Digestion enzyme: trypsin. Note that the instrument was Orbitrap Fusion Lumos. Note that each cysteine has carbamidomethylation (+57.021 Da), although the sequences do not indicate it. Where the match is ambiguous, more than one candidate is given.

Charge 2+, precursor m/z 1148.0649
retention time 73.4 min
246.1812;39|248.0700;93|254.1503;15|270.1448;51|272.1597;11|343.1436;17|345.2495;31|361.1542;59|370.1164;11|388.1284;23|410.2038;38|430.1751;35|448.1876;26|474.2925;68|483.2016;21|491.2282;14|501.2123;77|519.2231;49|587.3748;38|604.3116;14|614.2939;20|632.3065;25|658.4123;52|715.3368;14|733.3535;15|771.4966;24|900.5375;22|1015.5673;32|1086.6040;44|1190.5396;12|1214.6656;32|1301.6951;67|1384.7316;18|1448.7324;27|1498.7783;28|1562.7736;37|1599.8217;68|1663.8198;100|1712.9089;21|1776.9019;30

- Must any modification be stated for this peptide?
  Yes, it bears oxidation on M9.

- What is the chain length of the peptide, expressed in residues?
  The peptide has 21 residues.

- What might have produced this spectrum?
  SCLSAITNM(ox)SQADELAIEVVK
How sure: secure, 99%
Other candidates: none

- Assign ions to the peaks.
  246.1812: y2; 248.0700: b2; 254.1503: internal-LSA-H2O; 272.1597: internal-LSA; 343.1436: b3-H2O; 345.2495: y3; 361.1542: b3; 430.1751: b4-H2O; 448.1876: b4; 474.2925: y4; 491.2282: a5; 501.2123: b5-H2O; 519.2231: b5; 587.3748: y5; 604.3116: a6; 614.2939: b6-H2O; 632.3065: b6; 658.4123: y6; 733.3535: b7; 771.4966: y7; 900.5375: y8; 1015.5673: y9; 1086.6040: y10; 1214.6656: y11; 1301.6951: y12; 1384.7316: y13-CH4SO; 1448.7324: y13; 1498.7783: y14-CH4SO; 1562.7736: y14; 1599.8217: y15-CH4SO; 1663.8198: y15; 1712.9089: y16-CH4SO; 1776.9019: y16

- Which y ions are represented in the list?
  y2, y3, y4, y5, y6, y7, y8, y9, y10, y11, y12, y13, y14, y15 and y16.